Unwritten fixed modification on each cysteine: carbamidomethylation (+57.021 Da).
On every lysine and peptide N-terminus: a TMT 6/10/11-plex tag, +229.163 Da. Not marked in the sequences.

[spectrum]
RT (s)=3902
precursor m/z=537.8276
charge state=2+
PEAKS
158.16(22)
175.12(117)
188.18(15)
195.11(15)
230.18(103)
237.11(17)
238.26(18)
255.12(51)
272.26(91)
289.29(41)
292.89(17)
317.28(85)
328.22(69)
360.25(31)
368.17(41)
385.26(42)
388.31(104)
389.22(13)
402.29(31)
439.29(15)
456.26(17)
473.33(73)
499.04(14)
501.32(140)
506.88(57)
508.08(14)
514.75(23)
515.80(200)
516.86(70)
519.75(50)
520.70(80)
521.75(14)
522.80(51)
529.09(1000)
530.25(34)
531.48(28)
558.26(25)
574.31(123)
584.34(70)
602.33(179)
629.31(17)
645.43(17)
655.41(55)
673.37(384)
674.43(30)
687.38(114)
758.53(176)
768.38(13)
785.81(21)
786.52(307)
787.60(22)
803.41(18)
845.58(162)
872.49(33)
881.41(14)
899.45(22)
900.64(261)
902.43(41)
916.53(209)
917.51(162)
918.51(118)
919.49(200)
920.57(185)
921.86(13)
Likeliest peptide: SALTALNR (very strong, 99%)
Chemical formula: C43[13C]4H84N13[15N]O14
Theoretical neutral mass: 1073.6396 Da
Share of listed intensity explained: 57%
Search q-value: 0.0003
From protein: V-type proton ATPase subunit C (PAPYR_2569, A0ABQ8USQ3)
Residues: 141-148
Residues the ladder does not order: none
Assignments:
175.12: y1
402.29: y3
574.31: y5
687.38: y6
758.53: y7
317.28: b1
388.31: b2
501.32: b3
602.33: b4
673.37: b5
786.52: b6
900.64: b7
158.16: y1-NH3
385.26: y3-NH3
584.34: b4-H2O
655.41: b5-H2O
360.25: a2
529.09: parent-H2O 2+
389.22: b2 isotope
674.43: b5 isotope
787.60: b6 isotope

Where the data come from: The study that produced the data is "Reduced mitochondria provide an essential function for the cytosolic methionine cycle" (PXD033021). The sample derives from Paratrimastix pyriformis. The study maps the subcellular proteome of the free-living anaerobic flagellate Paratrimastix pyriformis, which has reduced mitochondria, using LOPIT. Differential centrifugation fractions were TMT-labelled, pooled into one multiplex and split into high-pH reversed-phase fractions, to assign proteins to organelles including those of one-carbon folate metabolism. The sample: material: cells; tmt channels: differential centrifugation subcellular fractions (LOPIT). The digesting enzyme was trypsin. The spectra come from Orbitrap Fusion, and fragmentation was by CID. Expect fragment mass errors of up to 0.5 m/z.